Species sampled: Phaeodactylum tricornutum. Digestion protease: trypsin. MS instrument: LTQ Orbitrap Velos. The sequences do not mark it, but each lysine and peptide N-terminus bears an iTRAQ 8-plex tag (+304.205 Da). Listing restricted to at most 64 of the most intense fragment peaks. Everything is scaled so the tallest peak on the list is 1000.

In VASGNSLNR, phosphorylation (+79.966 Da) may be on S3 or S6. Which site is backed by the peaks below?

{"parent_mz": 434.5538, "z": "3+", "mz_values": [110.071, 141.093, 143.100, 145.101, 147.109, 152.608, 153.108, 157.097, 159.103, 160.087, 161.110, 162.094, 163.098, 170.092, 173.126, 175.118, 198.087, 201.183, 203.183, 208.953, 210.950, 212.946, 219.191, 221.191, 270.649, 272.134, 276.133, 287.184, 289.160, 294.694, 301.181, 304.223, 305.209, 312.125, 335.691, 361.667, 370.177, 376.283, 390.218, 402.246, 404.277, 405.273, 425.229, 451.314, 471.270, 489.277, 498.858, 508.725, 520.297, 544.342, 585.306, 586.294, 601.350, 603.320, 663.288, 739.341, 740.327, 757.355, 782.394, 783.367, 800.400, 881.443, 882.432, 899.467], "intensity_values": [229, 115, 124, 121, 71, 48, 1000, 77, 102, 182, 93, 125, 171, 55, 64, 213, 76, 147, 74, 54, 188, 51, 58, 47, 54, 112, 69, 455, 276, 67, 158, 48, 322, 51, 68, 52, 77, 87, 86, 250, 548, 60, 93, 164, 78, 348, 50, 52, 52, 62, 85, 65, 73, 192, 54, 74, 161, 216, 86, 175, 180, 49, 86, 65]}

Checked against y4 at 489.277 and y5 at 603.320: S3 fits, no fit for S6. Modification site S3, peptide VAS[Phospho]GNSLNR.

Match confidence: firm, 99%
Fragment matches:
175.118,y1
289.160,y2
402.246,y3
489.277,y4
603.320,y5
404.277,b1
272.134,y2-NH3
471.270,y4-H2O
585.306,y5-H2O
586.294,y5-NH3
800.400,y8-H3PO4
544.342,b3-H3PO4
601.350,b4-H3PO4
376.283,a1
305.209,intact tag